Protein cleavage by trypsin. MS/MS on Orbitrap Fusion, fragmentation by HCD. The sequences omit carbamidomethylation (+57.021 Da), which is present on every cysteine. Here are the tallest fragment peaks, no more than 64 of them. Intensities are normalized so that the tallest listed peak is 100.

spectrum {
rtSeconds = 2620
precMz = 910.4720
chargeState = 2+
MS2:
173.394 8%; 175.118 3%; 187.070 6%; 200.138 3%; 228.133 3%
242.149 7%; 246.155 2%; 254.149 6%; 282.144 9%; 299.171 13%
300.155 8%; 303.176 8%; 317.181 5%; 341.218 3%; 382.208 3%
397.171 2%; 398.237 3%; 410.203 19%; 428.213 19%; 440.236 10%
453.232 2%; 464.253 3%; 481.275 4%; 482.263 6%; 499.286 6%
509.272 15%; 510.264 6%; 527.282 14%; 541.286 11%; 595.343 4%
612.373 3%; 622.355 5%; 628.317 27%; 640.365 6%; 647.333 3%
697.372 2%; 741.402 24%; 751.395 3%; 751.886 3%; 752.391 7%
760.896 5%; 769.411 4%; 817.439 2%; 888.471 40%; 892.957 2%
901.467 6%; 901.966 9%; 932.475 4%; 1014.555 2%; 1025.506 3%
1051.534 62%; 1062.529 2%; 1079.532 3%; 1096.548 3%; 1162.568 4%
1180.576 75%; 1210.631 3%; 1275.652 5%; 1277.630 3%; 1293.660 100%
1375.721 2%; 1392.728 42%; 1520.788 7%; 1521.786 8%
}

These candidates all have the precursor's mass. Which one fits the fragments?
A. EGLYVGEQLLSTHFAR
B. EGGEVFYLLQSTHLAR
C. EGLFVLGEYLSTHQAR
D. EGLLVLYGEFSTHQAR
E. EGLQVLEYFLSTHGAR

E, that is, EGLQVLEYFLSTHGAR. Counting the matched b and y ions gives 7 for A, 4 for B, 7 for C, 7 for D and 24 for E.

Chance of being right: 99%
Interpreted peaks: y1 = 175.118; b2 = 187.070; QV-CO internal = 200.138; QV internal = 228.133; LQ internal = 242.149; y2 = 246.155; b3-H2O = 282.144; GLQ internal = 299.171; b3 = 300.155; y3 = 303.176; LQV internal = 341.218; GLQV internal = 398.237; b4-H2O = 410.203; b4 = 428.213; y4 = 440.236; a5 = 499.286; b5-H2O = 509.272; b5 = 527.282; y5 = 541.286; a6 = 612.373; b6-H2O = 622.355; y6 = 628.317; b6 = 640.365; y11++ = 647.333; y7 = 741.402; b7-H2O = 751.395; y13-H2O++ = 751.886; b7-NH3 = 752.391; y13++ = 760.896; b7 = 769.411; y14++ = 817.439; y8 = 888.471; precursor-H2O++ = 901.467; precursor-NH3++ = 901.966; b8 = 932.475; y9 = 1051.534; b9 = 1079.532; y10-H2O = 1162.568; y10 = 1180.576; y11-H2O = 1275.652; y11 = 1293.660; y12 = 1392.728; y13 = 1520.788; y13 isotope = 1521.786